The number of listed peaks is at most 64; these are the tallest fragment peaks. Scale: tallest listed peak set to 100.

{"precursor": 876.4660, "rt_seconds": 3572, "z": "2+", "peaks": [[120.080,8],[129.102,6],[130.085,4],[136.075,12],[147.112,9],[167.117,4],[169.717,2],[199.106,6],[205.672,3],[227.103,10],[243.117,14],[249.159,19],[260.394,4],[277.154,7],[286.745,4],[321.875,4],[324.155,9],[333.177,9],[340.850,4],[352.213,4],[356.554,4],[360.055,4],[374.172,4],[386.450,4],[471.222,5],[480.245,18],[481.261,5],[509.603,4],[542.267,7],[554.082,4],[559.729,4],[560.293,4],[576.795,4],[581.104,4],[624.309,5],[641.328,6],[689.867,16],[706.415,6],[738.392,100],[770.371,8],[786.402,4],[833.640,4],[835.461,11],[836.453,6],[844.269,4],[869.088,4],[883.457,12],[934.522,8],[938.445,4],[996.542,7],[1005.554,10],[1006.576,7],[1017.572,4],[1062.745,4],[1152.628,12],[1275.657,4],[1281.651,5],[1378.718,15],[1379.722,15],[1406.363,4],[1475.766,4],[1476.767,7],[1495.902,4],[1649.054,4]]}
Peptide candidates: {"IYPPEFAVEILFGEK": "99%"}
Mods: none
Formula: C86H126N16O23
Calculated monoisotopic mass: 1750.9182 Da
Share of listed intensity explained: 66%
Backbone bonds with an ion: 12 of 14
Measured neutral mass: 1750.917 Da
Assignments: 120.080 immonium F | 129.102 y1-H2O | 130.085 y1-NH3 | 136.075 immonium Y | 147.112 y1 | 199.106 int(PE-CO) | 227.103 int(PE) | 249.159 a2 | 277.154 b2 | 324.155 int(PPE) | 333.177 y3 | 374.172 int(PEF) | 471.222 int(PPEF) | 480.245 y4 | 641.328 y11²⁺ | 689.867 y12²⁺ | 706.415 y6 | 738.392 y13²⁺ | 835.461 y7 | 934.522 y8 | 1005.554 y9 | 1152.628 y10 | 1281.651 y11 | 1378.718 y12 | 1379.722 y12 isotope | 1475.766 y13 | 1476.767 b13

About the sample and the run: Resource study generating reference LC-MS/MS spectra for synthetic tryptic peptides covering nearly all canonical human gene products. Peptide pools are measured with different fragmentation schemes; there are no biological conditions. Fragmentation = HCD. Sample: chemically synthesised peptides.